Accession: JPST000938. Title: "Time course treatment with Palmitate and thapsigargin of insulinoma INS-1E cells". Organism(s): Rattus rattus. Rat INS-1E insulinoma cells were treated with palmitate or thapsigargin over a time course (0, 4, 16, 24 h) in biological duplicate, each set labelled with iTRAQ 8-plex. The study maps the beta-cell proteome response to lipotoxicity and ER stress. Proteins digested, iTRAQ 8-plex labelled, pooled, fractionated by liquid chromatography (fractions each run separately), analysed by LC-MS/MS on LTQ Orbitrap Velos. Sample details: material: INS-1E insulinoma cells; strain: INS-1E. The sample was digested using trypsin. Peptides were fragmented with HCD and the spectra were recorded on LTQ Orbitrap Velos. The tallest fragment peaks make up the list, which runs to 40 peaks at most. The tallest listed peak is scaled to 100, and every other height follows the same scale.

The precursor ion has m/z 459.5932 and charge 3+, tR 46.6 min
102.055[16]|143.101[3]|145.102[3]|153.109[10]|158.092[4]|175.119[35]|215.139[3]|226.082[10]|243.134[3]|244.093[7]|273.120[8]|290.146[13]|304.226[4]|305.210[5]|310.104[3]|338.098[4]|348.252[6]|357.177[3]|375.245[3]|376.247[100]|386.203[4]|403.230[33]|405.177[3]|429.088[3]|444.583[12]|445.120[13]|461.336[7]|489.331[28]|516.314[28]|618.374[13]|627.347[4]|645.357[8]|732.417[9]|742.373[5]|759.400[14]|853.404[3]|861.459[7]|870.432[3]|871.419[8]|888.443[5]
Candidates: {"[iTRAQ8plex]-AIENELLDR": "99%"}
PTMs: an iTRAQ 8-plex tag on the N-terminus | Monoisotopic mass: 1375.7614 Da | Share of listed intensity explained: 86% | From protein: Glutathione synthetase (Gss, P46413) | Location: 222-230 | Neutral mass: 1375.758 Da | Residues whose order the peaks leave open: none
Peak assignments: 102.055 [immonium E], 158.092 [y1-NH3], 175.119 [y1], 215.139 [int IE-CO], 226.082 [int EN-H2O], 243.134 [int IE], 244.093 [int EN], 273.120 [y2-NH3], 290.146 [y2], 305.210 [tag ion], 348.252 [a1], 357.177 [int IEN], 376.247 [b1], 386.203 [y3-NH3], 403.230 [y3], 461.336 [a2], 489.331 [b2], 516.314 [y4], 618.374 [b3], 627.347 [y5-H2O], 645.357 [y5], 732.417 [b4], 742.373 [y6-NH3], 759.400 [y6], 861.459 [b5], 870.432 [y7-H2O], 871.419 [y7-NH3], 888.443 [y7]